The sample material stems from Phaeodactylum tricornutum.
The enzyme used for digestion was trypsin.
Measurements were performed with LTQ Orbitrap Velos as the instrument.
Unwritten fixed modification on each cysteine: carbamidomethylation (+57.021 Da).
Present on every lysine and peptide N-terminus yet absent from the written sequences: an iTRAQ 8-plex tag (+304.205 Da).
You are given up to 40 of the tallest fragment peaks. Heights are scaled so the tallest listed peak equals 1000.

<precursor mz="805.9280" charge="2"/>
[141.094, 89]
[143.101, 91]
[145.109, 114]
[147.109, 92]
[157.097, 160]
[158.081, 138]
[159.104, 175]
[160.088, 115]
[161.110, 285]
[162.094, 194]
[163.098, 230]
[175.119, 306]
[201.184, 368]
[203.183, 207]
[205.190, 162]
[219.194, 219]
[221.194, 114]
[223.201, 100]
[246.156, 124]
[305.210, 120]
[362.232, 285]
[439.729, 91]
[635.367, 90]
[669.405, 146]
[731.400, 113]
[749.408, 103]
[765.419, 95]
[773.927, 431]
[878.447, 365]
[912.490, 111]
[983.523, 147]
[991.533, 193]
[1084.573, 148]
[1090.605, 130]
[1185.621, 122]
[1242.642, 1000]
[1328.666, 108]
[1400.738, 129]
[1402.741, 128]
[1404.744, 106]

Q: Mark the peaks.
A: 175.119 y1, 246.156 y2, 362.232 b1, 635.367 b4, 749.408 b5, 878.447 b6, 991.533 b7, 1090.605 b8, 669.405 y6-CH4SO, 912.490 y8-CH4SO, 983.523 y9-CH4SO, 1084.573 y10-CH4SO, 1185.621 y11-CH4SO, 731.400 b5-H2O, 773.927 parent-CH4SO++, 305.210 intact tag

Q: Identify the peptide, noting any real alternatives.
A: GTTANEIVQM(ox)AR (prob. 99%)

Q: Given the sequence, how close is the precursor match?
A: Referenced to the computed m/z of 805.9273, the error is +0.9 ppm.